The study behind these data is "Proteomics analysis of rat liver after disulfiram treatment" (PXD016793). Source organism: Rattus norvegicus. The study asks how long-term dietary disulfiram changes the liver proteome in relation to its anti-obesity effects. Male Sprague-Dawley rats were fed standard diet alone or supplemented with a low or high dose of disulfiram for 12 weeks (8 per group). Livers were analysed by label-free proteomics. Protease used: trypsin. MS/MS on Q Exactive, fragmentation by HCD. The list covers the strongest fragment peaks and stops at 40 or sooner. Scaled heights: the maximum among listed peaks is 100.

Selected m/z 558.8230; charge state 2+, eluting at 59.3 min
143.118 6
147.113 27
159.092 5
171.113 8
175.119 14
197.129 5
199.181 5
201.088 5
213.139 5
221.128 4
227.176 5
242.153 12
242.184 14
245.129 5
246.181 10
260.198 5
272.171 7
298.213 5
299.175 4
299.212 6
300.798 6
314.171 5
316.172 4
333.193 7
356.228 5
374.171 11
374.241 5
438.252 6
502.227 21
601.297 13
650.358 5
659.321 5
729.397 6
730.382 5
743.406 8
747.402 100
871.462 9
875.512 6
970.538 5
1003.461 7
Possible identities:
#1 AGLKPFEQVK	0.99
Mods: none
Chemical formula: C52H85N13O14
Calculated monoisotopic mass: 1115.6339 Da
Precursor mass error: -2.2 ppm
Share of listed intensity explained: 74%
Bonds covered: 6 of 9
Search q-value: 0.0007
From protein: Long-chain-fatty-acid--CoA ligase 1 (Acsl1, P18163)
Protein positions: 646-655
Organism: Rattus norvegicus
Specificity: one end was not made by the enzyme
Stretches of unproven order: A1-L3, F6-E7
Peak labels:
143.12,int(GL-CO)
147.11,y1
171.11,int(GL)
242.15,b3
242.18,int(LK)
245.13,int(PF)
246.18,y2
299.18,b6-NH3++
356.23,y3-H2O
374.17,int(PFE)
374.24,y3
438.25,y7++
502.23,int(PFEQ)
601.30,int(PFEQV)
650.36,y5
729.40,y6-H2O
730.38,y6-NH3
743.41,b7
747.40,y6
871.46,b8
875.51,y7
970.54,b9